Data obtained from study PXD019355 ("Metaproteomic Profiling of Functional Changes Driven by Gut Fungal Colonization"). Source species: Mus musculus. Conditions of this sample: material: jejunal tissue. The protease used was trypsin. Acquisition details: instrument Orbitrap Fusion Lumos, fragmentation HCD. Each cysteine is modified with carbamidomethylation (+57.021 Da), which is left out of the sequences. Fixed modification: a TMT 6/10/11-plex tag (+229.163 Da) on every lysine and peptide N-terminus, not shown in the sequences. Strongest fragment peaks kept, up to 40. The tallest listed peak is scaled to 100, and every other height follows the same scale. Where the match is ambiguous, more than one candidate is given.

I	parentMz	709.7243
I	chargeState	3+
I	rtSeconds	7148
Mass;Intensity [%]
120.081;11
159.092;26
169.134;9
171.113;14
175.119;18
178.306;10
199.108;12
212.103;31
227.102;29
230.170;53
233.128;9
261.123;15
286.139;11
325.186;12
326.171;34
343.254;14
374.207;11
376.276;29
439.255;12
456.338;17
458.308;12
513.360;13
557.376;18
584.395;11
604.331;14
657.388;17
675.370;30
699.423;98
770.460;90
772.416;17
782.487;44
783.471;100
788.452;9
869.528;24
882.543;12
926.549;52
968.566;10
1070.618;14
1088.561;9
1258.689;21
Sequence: TICALGDGAAWPVQGLIR (90%)
Modified residues: only the fixed ones | Molecular formula: C92[13C]4H156N25[15N]O26S | Monoisotopic mass: 2126.1509 Da | Mass error: +0.1 ppm | Share of listed intensity explained: 23% | Bonds covered: 8 of 17 | Protein: NADH dehydrogenase [ubiquinone] flavoprotein 1, mitochondrial (Ndufv1, Q91YT0) | Cleavage: one end was not made by the enzyme | Order taken from the database: T1-C3, G6-A9, P12-Q14, G15-I17
Fragment annotation: 159.092 (immonium W), 175.119 (y1), 230.170 (intact tag), 458.308 (y4), 604.331 (b3), 675.370 (b4), 782.487 (y7), 788.452 (b5), 968.566 (y8), 1088.561 (b9)